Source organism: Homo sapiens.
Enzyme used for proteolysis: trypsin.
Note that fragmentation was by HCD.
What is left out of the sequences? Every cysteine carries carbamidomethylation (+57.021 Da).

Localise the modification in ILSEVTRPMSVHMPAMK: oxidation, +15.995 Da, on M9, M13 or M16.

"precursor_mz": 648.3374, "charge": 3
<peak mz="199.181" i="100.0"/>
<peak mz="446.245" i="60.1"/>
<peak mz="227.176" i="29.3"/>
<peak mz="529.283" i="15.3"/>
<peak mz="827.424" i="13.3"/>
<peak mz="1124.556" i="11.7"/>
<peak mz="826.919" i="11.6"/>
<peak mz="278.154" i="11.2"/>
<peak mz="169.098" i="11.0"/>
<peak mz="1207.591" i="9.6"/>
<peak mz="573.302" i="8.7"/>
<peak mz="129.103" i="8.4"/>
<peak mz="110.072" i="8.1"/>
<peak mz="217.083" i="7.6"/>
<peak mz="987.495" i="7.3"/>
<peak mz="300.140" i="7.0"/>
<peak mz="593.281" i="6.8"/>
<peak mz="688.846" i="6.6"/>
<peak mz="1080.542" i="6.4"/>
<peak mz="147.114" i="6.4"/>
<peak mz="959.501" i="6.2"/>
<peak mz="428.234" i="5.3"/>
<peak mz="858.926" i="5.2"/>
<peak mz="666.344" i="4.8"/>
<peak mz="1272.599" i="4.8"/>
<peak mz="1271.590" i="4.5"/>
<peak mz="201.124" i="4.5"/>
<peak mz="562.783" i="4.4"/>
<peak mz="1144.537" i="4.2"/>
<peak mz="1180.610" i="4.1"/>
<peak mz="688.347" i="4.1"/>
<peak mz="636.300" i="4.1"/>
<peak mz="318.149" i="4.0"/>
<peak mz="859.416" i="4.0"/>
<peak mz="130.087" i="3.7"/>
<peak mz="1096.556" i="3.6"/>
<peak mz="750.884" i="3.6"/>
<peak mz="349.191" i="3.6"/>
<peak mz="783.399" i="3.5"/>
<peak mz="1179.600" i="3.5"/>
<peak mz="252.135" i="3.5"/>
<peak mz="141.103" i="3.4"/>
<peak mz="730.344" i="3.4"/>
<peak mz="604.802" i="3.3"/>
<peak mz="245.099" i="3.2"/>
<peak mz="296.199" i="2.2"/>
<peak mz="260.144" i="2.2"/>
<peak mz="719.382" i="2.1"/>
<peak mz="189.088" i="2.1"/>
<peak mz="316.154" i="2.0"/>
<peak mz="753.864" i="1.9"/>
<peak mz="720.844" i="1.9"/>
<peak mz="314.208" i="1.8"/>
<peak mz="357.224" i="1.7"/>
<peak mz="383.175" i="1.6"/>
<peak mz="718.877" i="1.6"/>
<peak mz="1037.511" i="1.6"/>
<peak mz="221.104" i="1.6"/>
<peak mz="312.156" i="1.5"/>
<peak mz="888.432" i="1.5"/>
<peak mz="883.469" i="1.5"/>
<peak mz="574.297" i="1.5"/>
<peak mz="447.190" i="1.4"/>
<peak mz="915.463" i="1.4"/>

Take y2 at 278.154, y3 at 349.191 and y4 at 446.245: this evidence fits M13 and not M16. M13 fits y5 at 593.281 and y6 at 730.344; the alternative, M9, fails to. The modification is assigned to M13: ILSEVTRPMSVHM(+15.99)PAMK.

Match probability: 98%
Annotated peaks: 110.07 [imm(H)], 129.10 [y1-H2O], 130.09 [y1-NH3], 141.10 [internal PA-CO], 147.11 [y1], 169.10 [internal PA], 189.09 [internal SE-CO], 199.18 [a2], 201.12 [internal LS], 217.08 [internal SE], 227.18 [b2], 245.10 [internal M(+15.99)P], 260.14 [y2-H2O], 278.15 [y2], 296.20 [b3-H2O], 300.14 [internal PAM], 314.21 [b3], 316.15 [internal SEV], 318.15 [internal MSV], 349.19 [y3], 357.22 [internal VTR], 428.23 [y4-H2O], 446.25 [y4], 529.28 [y5-CH4SO], 593.28 [y5], 666.34 [y6-CH4SO], 718.88 [y13-CH4SO++], 719.38 [y13-CH4SO++ isotope], 730.34 [y6], 750.88 [y13++], 826.92 [y15-CH4SO++], 827.42 [y15-CH4SO++ isotope], 858.93 [y15++], 915.46 [y16++], 1080.54 [y10-CH4SO], 1144.54 [y10]